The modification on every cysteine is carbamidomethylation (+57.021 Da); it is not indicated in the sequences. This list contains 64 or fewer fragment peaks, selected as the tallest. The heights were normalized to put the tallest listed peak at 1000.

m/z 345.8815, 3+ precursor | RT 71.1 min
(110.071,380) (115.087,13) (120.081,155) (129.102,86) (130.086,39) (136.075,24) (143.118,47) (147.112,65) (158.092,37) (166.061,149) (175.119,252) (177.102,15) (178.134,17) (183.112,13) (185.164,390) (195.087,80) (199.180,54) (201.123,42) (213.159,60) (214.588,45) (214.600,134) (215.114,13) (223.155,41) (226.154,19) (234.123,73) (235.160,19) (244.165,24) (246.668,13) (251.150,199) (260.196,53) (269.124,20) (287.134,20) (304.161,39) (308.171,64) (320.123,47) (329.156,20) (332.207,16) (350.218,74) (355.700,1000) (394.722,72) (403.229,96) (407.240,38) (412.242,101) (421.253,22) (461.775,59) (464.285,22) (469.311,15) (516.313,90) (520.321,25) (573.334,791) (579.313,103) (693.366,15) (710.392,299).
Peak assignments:
175.12: y1
304.16: y2
403.23: y3
516.31: y4
573.33: y5
710.39: y6
355.70: y6++
412.24: y7++
461.78: y8++
213.16: b2
520.32: b5
158.09: y1-NH3
287.13: y2-NH3
693.37: y6-NH3
185.16: a2
195.09: HG internal
223.16: IH-CO internal
251.15: IH internal
308.17: IHG internal
350.22: VIH internal
407.24: VIHG internal
421.25: IHGL internal
110.07: immonium H
Possible sequences:
#1 LVIHGLVER [99%]
Elemental formula: C47H82N14O12
Theoretical neutral mass: 1034.6237 Da
Bond coverage: 8 of 8
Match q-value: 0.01

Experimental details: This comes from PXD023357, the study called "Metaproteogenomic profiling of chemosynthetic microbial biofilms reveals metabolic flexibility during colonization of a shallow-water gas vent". Conditions of this sample: organism: microbial mat metagenome (Epsilon- and Gammaproteobacteria); material: filamentous microbial biofilm; setting: shallow-water marine gas vent, about 3 m depth; extract: total protein, Laemmli buffer and urea, in-gel trypsin digest; method: label-free nanoLC-MS/MS, C18, Q Exactive HF, data-dependent acquisition. Peptides were produced with trypsin as the protease.